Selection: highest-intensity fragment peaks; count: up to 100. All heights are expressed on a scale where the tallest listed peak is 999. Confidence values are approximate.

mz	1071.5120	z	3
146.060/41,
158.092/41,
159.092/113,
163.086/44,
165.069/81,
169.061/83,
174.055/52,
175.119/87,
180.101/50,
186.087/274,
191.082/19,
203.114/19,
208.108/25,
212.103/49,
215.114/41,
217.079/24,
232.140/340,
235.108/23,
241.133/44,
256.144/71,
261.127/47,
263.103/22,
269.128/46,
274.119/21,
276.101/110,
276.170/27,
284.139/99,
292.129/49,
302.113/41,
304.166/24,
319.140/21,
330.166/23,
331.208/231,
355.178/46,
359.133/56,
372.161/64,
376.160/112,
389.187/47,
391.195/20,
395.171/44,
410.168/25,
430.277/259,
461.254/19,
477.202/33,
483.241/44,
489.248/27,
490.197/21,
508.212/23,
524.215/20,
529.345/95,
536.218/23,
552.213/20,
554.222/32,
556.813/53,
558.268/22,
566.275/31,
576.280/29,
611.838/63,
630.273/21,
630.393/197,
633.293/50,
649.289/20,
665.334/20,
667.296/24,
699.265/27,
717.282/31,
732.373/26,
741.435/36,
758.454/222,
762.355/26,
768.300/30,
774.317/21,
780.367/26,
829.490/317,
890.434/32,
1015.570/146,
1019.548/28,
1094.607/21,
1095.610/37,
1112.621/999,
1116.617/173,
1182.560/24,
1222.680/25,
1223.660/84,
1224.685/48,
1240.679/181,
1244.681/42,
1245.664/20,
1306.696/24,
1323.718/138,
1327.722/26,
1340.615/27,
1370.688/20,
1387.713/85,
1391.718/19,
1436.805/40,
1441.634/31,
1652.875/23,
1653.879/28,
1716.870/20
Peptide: GQW[Trp->Kynurenin]LSGFFDYGSFSEIM[Oxidation]QPWAQTVVVGR [0.90]
Formula: C148H210N36O43S
Monoisotopic mass: 3211.5073 Da
Share of listed intensity explained: 76%
Bond coverage: 19 of 27
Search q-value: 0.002
Protein match: Acetyl-CoA carboxylase 1 (ACACA, Q13085)
Protein positions: 1948-1975
Taxon: Homo sapiens
Fragment ions: a(2) (158.092), imm(W) (159.092), b(2)-17 (169.061), y(1) (175.119), b(2) (186.087), y(2)-17 (215.114), y(2) (232.140), int. SF (235.108), int. PW-28 (256.144), int. IM[Oxidation] (261.127), int. FD (263.103), int. SGF-18 (274.119), int. M[Oxidation]Q (276.101), int. W[Trp->Kynurenin]L-28 (276.170), int. PW (284.139), int. SGF (292.129), int. W[Trp->Kynurenin]L (304.166), int. QW[Trp->Kynurenin] (319.140), int. SEI (330.166), y(3) (331.208), int. PWA (355.178), b(3)-17 (359.133), b(3) (376.160), int. IM[Oxidation]Q (389.187), int. W[Trp->Kynurenin]LS (391.195), int. FFD (410.168), y(4) (430.277), a(4) (461.254), int. SEIM[Oxidation] (477.202), b(4) (489.248), y(5) (529.345), y(10)^2+ (556.813), b(5)-18 (558.268), b(5) (576.280), y(11)-18^2+ (611.838), y(6) (630.393), b(6) (633.293), y(7) (758.454), b(7)-18 (762.355), b(7) (780.367), y(8) (829.490), y(9) (1015.570), y(10)-18 (1094.607), y(10) (1112.621), y(11)-17 (1223.660), y(11) (1240.679), y(12)-64 (1323.718), y(12)-17 (1370.688), y(12) (1387.713), y(13)-64 (1436.805), y(15)-64 (1652.875), y(15)-64 iso1 (1653.879), y(15) (1716.870)

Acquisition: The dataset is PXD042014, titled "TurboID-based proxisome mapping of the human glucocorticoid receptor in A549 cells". This one is from Homo sapiens. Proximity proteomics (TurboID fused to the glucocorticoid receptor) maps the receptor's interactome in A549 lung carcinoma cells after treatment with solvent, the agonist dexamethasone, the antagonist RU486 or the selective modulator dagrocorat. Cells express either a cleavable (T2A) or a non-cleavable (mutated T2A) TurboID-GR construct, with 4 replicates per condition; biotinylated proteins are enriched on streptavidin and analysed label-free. Conditions of this sample: strain: A549; material: cells; extract: streptavidin pull-down of biotinylated proteins. Digestion enzyme: trypsin. Measured on Q Exactive HF (HCD).